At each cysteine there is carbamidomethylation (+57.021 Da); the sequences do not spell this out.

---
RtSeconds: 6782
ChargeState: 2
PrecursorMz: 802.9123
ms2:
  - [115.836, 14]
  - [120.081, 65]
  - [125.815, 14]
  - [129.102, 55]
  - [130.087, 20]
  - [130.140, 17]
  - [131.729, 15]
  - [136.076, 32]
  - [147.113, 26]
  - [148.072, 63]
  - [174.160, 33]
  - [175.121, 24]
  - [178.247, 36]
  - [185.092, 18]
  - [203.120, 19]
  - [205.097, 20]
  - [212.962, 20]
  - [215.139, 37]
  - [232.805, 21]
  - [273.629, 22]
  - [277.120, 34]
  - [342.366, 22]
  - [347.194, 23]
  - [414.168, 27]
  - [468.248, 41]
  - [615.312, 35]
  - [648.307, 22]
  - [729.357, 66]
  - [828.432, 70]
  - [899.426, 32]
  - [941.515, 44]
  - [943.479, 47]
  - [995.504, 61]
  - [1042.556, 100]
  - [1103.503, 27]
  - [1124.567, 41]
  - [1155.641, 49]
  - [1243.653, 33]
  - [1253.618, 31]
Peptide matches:
#1 SSSTSLTLVNFYGTK (high, 99%)
Backbone bonds with an ion: 8 of 14
From protein: CUB-like domain-containing protein (CELE_F35E12.10, O02362)
Position in protein: 217-231
Species: Caenorhabditis elegans
Neutral mass: 1603.810 Da
Order not shown by the fragments: S1-S5, Y12-T14
Identified fragments: 120.081 (imm(F)), 129.102 (y1-H2O), 130.087 (y1-NH3), 136.076 (imm(Y)), 147.113 (y1), 468.248 (y4), 615.312 (y5), 729.357 (y6), 828.432 (y7), 941.515 (y8), 1042.556 (y9), 1155.641 (y10)

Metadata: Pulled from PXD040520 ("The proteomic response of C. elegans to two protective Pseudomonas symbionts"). The sample is from Caenorhabditis elegans. The study asks how two protective Pseudomonas isolates from the natural C. elegans microbiota change the host proteome. Wild-type worms were raised on peptone-free medium plates with lawns of P. lurida MYb11, P. fluorescens MYb115 or the control E. coli OP50, and were harvested as young adults, with four biological replicates per diet. Recorded for this sample: material: whole body; genotype: wild type; treatment: Escherichia coli OP50 (control); time: 12 h post L4 (young adult); medium: peptone-free medium plates. Peptides were produced with trypsin as the protease. Tandem mass spectra were obtained on Orbitrap Fusion Lumos by means of HCD fragmentation.